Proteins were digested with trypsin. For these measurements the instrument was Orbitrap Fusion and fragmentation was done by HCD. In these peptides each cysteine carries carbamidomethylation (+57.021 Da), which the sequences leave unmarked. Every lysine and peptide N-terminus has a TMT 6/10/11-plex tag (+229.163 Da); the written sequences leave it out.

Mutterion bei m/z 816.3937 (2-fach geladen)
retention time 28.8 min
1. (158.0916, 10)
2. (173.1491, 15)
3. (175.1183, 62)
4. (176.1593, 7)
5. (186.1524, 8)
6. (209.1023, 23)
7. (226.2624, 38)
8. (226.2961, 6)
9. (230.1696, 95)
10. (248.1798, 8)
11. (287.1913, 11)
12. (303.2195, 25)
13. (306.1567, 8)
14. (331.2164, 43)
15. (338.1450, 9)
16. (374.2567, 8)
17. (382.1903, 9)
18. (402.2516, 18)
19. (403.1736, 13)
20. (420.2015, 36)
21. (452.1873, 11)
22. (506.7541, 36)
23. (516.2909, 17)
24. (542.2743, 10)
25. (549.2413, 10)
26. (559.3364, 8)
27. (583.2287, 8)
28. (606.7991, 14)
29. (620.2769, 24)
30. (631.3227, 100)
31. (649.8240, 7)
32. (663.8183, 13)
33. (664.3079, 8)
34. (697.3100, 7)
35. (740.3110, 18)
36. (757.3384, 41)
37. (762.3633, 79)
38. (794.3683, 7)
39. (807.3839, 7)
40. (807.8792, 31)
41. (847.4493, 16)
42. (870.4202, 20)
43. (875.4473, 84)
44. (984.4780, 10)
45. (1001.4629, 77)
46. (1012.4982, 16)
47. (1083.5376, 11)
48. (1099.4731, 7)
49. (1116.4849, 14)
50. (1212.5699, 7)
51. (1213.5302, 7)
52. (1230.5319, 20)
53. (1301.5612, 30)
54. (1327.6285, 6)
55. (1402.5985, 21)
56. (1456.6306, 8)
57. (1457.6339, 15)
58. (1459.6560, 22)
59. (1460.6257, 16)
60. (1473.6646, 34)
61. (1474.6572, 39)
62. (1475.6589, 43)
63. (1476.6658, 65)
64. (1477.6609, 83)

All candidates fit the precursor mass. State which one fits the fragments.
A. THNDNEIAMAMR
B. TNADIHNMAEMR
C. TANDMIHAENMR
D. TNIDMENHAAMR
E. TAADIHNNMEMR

Candidate C. b and y ions matched to peaks: 5 for A, 9 for B, 24 for C, 5 for D and 7 for E.

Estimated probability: 99%
Annotation: 175.12 is y1, 306.16 is y2, 420.20 is y3, 549.24 is y4, 620.28 is y5, 757.34 is y6, 870.42 is y7, 1001.46 is y8, 1116.48 is y9, 1230.53 is y10, 1301.56 is y11, 331.22 is b1, 402.25 is b2, 516.29 is b3, 631.32 is b4, 762.36 is b5, 875.45 is b6, 1012.50 is b7, 506.75 is b7^2+, 1083.54 is b8, 542.27 is b8^2+, 1212.57 is b9, 606.80 is b9^2+, 663.82 is b10^2+, 158.09 is y1-NH3, 403.17 is y3-NH3, 740.31 is y6-NH3, 1099.47 is y9-NH3, 303.22 is a1, 374.26 is a2, 847.45 is a6, 807.38 is parent-H2O^2+, 807.88 is parent-NH3^2+, 209.10 is int(HA), 338.15 is int(HAE), 382.19 is int(MIH), 452.19 is int(HAEN), 230.17 is intact tag